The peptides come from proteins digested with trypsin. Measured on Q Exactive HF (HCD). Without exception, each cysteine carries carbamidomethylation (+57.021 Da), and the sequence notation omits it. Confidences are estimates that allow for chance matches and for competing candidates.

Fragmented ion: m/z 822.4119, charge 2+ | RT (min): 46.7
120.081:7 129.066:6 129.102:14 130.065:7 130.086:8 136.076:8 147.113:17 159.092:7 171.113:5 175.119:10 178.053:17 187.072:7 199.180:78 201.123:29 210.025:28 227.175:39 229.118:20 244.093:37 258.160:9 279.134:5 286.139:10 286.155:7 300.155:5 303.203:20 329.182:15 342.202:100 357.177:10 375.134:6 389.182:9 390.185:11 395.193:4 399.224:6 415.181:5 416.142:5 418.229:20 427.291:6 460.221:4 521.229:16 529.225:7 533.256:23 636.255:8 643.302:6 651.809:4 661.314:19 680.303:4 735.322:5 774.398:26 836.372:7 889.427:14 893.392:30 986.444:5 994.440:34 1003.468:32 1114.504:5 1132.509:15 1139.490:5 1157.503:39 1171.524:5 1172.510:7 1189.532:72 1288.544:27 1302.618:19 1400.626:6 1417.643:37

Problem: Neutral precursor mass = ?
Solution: It comes to 1642.809 Da, via (m/z − 1.00728) × 2.

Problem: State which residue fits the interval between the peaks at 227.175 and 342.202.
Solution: Observed 115.027, residue mass 115.027, matched to aspartate (D).

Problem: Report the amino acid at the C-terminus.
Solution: K, that is, lysine.

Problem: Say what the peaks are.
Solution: 147.113 -> y(1) +K; 303.203 -> y(3) +GV; 418.229 -> y(4) +D; 533.256 -> y(5) +D; 661.314 -> y(6) +Q; 774.398 -> y(7) +L; 889.427 -> y(8) +D; 1003.468 -> y(9) +N; 1132.509 -> y(10) +E; 1189.532 -> y(11) +G; 1302.618 -> y(12) +L; 651.809 -> y(12)(2+); 1417.643 -> y(13) +D; 227.175 -> b(2) +IL; 342.202 -> b(3) +D; 129.102 -> y(1)-H2O; 130.086 -> y(1)-NH3; 643.302 -> y(6)-H2O; 986.444 -> y(9)-NH3; 1114.504 -> y(10)-H2O; 1171.524 -> y(11)-H2O; 1172.510 -> y(11)-NH3; 1400.626 -> y(13)-NH3; 199.180 -> a(2); 171.113 -> int(LG); 187.072 -> int(GE); 201.123 -> int(LD-CO); 229.118 -> int(LD); 244.093 -> int(EN); 286.139 -> int(DLG); 300.155 -> int(LGE); 357.177 -> int(DLQ); 399.224 -> int(LDLG); 415.181 -> int(DLGE); 416.142 -> int(GEND)

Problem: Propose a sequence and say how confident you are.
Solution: ILDLGENDLQDDGVK, probability 99%

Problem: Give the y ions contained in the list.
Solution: y1, y3, y4, y5, y6, y7, y8, y9, y10, y11, y12 and y13.

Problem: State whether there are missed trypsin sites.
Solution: There are none.